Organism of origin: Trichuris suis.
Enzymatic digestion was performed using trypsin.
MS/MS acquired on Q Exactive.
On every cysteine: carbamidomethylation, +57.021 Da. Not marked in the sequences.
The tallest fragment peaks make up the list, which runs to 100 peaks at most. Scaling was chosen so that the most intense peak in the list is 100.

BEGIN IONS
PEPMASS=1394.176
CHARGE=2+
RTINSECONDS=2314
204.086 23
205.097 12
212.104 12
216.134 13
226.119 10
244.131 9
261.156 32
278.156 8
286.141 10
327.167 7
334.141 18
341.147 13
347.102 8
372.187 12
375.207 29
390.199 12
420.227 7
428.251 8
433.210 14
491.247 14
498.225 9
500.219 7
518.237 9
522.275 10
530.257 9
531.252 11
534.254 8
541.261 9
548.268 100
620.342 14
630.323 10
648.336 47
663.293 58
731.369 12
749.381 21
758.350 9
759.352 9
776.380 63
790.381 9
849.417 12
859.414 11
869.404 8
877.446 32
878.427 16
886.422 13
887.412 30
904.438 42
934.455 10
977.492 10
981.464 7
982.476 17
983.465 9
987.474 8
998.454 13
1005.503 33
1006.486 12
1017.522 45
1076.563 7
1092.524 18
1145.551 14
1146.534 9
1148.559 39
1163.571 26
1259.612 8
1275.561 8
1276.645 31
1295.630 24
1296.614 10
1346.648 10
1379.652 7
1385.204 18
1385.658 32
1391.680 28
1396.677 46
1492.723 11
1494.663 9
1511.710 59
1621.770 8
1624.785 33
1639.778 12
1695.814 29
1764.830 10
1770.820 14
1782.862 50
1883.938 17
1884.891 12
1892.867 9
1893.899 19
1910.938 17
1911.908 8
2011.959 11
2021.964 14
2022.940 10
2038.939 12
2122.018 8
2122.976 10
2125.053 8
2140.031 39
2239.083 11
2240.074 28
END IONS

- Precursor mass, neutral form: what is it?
  Evaluating 2 × (m/z − 1.00728) gives 2786.337 Da.

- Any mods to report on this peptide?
  The answer is no.

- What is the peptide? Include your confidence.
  {"SKGFEVTQQSAIDTFMLQLDGTENK": "confident, 99%"}

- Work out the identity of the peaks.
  [(548.268, "y5"), (776.380, "y7"), (1511.710, "y13"), (663.293, "y6"), (1782.862, "y16"), (648.336, "b6"), (1396.677, "y12"), (1017.522, "y9"), (904.438, "y8"), (2140.031, "y19"), (1148.559, "y10"), (1005.503, "b9"), (1624.785, "y14"), (1385.658, "precursor-NH3 2+"), (261.156, "y2"), (877.446, "b8"), (1276.645, "b12"), (887.412, "y8-NH3"), (1695.814, "y15"), (1391.680, "b13"), (2240.074, "b20"), (1163.571, "b11"), (1295.630, "y11"), (749.381, "b7"), (1893.899, "y17-NH3"), (1092.524, "b10"), (334.141, "internal GFE"), (1883.938, "b17"), (1910.938, "y17"), (1770.820, "b16"), (2021.964, "y18-NH3"), (433.210, "internal GFEV"), (491.247, "y4"), (620.342, "a6"), (1145.551, "b11-H2O"), (216.134, "b2"), (886.422, "y8-H2O"), (1006.486, "b18 2+"), (1639.778, "b15"), (731.369, "b7-H2O"), (390.199, "y3"), (2038.939, "y18"), (372.187, "y3-H2O"), (205.097, "internal GF"), (2011.959, "b18"), (859.414, "b8-H2O"), (1492.723, "b14"), (2239.083, "y20"), (531.252, "b5-H2O"), (630.323, "b6-H2O"), (1764.830, "y16-H2O"), (2122.976, "y19-NH3"), (286.141, "internal LDG"), (759.352, "y7-NH3"), (1494.663, "y13-NH3"), (244.131, "y2-NH3"), (1146.534, "b11-NH3"), (530.257, "y5-H2O"), (1621.770, "b15-H2O"), (987.474, "b9-H2O"), (1259.612, "b12-NH3"), (2122.018, "y19-H2O"), (2125.053, "b19"), (420.227, "b4"), (1379.652, "y12-NH3")]

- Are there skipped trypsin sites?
  1, on the C-terminal side of K2.

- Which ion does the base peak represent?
  The peak at m/z 548.268 is assigned to y5, which represents the last 5 residues (GTENK), charge 1+.

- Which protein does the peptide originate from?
  Enolase (M513_09564, A0A085LX43), residues 145 to 169; the same sequence is also encoded elsewhere (other genes: 1).